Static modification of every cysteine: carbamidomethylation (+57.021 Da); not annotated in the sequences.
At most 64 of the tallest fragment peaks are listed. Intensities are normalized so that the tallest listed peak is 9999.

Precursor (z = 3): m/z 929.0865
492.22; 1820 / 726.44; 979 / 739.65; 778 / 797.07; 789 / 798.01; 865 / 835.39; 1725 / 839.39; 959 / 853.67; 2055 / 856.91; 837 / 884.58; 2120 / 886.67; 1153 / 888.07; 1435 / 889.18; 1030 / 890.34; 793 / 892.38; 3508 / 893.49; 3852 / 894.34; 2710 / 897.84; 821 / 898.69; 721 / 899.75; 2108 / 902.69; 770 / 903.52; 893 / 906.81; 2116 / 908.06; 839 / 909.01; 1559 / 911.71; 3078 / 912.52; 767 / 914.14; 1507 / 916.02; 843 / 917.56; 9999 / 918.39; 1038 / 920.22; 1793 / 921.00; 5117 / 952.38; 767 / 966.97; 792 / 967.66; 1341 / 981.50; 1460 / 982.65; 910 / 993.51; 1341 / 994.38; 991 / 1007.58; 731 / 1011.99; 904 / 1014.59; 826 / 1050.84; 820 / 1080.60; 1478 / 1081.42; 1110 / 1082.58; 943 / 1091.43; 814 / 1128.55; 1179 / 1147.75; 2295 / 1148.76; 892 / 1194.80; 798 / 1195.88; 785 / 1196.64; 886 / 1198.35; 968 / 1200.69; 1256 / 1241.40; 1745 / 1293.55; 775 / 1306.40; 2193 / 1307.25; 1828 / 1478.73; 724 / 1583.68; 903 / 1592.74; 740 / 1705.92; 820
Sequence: LQILEECGANAFMDLSTGDDIDAMR (confidence 90%)
Modified residues: only the fixed ones
Elemental formula: C115H185N31O43S3
Calculated mass: 2784.2405 Da
Precursor error: -1.0 ppm
Share of listed intensity explained: 30%
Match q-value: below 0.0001
Precursor neutral mass: 2784.238 Da
Stretches of unproven order: L1-E6, C7-A9, A11-M13, D22-M24
Peak assignments: 892.38 (y8), 1147.75 (b21++), 1306.40 (b24++), 853.67 (b15++), 492.22 (y4), 835.39 (y7), 1080.60 (y10), 888.07 (b16-H2O++), 993.51 (y9), 1128.55 (b10), 886.67 (y16++), 1081.42 (y10 isotope), 994.38 (y9 isotope), 726.44 (b6), 1014.59 (b9), 1705.92 (b15), 1091.43 (b20++), 966.97 (b18-H2O++), 797.07 (b14++), 739.65 (b13++), 1592.74 (b14)

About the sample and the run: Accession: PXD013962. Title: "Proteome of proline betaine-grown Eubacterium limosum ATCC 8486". The sample under study is from Eubacterium limosum. The sample: strain: ATCC 8486; material: cells; medium: defined medium with 50 mM proline betaine; treatment: growth substrate proline betaine. The proteins were cleaved with trypsin. MS instrument: Orbitrap Fusion. Fragment masses are of low resolution, good to about 0.5 m/z.